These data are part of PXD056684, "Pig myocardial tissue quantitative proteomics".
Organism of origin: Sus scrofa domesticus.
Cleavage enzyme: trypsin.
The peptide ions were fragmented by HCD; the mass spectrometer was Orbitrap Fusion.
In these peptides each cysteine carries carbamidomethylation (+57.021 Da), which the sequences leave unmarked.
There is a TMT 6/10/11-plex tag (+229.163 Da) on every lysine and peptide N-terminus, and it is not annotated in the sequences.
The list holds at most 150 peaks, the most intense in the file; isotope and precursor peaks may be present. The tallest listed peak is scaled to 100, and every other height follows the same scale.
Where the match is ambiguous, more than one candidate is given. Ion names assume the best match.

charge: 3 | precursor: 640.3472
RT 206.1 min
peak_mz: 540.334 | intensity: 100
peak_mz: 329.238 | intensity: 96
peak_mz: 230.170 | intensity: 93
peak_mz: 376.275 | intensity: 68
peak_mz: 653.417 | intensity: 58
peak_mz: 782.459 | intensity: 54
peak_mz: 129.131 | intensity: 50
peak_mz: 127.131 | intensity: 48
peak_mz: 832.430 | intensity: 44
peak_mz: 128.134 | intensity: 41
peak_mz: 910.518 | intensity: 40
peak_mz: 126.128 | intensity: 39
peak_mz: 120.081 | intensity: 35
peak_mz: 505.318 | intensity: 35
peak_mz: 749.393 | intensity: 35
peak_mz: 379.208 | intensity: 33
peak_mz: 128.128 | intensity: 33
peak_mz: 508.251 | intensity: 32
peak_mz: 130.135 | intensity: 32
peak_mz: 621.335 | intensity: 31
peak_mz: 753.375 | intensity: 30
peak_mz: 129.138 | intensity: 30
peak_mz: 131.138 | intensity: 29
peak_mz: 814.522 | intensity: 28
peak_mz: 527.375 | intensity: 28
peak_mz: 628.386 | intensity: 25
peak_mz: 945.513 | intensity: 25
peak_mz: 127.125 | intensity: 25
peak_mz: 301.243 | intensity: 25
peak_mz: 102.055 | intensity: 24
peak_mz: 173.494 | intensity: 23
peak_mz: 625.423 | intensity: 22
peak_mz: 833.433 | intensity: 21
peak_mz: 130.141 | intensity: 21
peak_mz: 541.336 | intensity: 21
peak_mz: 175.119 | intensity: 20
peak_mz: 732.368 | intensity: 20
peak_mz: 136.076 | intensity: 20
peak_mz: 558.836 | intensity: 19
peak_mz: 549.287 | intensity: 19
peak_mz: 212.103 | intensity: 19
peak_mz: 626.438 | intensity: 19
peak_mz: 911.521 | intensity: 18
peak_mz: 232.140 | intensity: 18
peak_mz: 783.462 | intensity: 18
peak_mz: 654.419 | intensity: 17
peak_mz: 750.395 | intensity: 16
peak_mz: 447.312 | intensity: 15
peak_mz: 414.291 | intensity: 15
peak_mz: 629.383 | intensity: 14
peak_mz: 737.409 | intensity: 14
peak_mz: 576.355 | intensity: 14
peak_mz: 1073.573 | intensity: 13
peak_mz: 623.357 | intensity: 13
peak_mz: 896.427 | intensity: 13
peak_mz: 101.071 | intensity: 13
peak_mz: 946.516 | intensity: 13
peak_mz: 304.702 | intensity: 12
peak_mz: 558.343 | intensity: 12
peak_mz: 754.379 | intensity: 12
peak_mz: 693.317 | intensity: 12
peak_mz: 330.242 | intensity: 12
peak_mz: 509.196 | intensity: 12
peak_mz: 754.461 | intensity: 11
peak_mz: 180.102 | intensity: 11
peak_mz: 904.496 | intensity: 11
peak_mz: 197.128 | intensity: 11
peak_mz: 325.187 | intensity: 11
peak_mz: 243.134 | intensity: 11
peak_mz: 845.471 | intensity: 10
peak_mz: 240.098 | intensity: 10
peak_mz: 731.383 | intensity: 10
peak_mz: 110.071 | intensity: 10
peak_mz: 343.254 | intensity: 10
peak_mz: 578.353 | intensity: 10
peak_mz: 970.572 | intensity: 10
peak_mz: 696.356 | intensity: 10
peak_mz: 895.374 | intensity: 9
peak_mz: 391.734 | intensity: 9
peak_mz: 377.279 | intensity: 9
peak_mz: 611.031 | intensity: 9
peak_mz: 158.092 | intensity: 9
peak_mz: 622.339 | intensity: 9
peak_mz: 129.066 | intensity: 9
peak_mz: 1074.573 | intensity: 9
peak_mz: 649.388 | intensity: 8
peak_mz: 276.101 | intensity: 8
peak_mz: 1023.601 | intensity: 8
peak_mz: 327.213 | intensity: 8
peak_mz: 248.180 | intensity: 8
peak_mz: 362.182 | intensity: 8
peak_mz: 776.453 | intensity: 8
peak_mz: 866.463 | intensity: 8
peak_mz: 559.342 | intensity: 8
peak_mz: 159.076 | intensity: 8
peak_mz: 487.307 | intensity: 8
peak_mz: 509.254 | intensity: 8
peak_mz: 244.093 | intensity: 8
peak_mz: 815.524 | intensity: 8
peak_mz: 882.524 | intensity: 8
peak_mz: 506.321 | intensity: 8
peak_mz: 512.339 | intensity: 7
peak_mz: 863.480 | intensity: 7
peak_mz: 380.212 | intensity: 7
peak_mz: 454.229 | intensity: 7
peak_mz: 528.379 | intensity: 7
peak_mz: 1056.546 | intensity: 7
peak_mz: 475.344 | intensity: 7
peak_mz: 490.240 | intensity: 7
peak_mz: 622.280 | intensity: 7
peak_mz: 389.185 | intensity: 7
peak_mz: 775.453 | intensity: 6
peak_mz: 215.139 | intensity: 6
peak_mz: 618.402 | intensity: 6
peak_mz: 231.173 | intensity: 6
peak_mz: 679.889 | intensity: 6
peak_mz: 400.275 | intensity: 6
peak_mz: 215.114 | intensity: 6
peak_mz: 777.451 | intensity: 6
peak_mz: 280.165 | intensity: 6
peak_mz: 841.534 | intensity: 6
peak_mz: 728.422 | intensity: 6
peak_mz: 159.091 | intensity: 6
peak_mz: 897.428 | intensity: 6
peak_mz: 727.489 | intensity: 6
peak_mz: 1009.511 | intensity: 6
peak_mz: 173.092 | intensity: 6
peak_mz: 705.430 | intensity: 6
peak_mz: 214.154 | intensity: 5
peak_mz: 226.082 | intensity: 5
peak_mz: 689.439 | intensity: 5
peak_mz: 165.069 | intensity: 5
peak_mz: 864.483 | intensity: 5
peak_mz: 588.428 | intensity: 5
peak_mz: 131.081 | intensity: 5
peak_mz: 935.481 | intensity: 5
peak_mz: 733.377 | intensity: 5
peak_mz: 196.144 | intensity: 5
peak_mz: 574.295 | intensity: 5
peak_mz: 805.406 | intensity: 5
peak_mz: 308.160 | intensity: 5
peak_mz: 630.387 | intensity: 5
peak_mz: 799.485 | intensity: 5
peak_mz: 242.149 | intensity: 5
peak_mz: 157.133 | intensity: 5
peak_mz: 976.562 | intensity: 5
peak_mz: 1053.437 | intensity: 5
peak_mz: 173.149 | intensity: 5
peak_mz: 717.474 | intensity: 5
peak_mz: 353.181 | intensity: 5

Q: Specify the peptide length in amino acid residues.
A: 14 residues long.

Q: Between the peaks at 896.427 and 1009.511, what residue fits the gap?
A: The observed gap, 113.084, agrees with the residue mass of leucine or isoleucine (L/I), 113.084.

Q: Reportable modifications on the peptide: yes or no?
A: Yes, as follows: oxidation on M8.

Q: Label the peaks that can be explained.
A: y1 (175.119) | y2 (232.140) | y3 (379.208) | y4 (508.251) | y5 (621.335) | y6 (749.393) | y7 (896.427) | y8 (1009.511) | b1 (329.238) | b3 (540.334) | b4 (653.417) | b5 (782.459) | b6 (910.518) | b7 (1023.601) | y1-NH3 (158.092) | y2-NH3 (215.114) | y3-NH3 (362.182) | y4-H2O (490.240) | y6-H2O (731.383) | y6-NH3 (732.368) | y7-CH4SO (832.430) | y8-CH4SO (945.513) | y9-CH4SO (1073.573) | a1 (301.243) | a3 (512.339) | a4 (625.423) | a5 (754.461) | a6 (882.524) | internal PNL (325.187) | internal QLM[Oxidation] (389.185) | internal PNLE (454.229) | Imm-Q (101.071) | Imm-E (102.055) | Imm-F (120.081) | tag ion (230.170) | reporter (126.128) | reporter (127.125) | reporter (127.131) | reporter (128.128) | reporter (128.134) | reporter (129.131) | reporter (129.138) | reporter (130.135) | reporter (130.141) | reporter (131.138) | tag ion M+1 (231.173) | b1 M+1 (330.242) | y3 M+1 (380.212) | y4 M+1 (509.254) | b3 M+1 (541.336) | y5 M+1 (622.339) | b4 M+1 (654.419) | y6-NH3 M+1 (733.377) | y6 M+1 (750.395) | b5 M+1 (783.462) | y7-CH4SO M+1 (833.433) | y7 M+1 (897.428) | b6 M+1 (911.521) | y8-CH4SO M+1 (946.516) | y9-CH4SO M+1 (1074.573)

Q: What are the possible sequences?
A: VPNLEQLM[Oxidation]QLEFGR
Est. probability: 99%
Competing matches: -

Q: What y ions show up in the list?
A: y1, y2, y3, y4, y5, y6, y7 and y8.

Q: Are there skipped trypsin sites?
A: There are none.

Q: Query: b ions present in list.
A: b1, b3, b4, b5, b6 and b7.

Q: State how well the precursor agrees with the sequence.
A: Referenced to the computed m/z of 640.3468, the error is +0.6 ppm.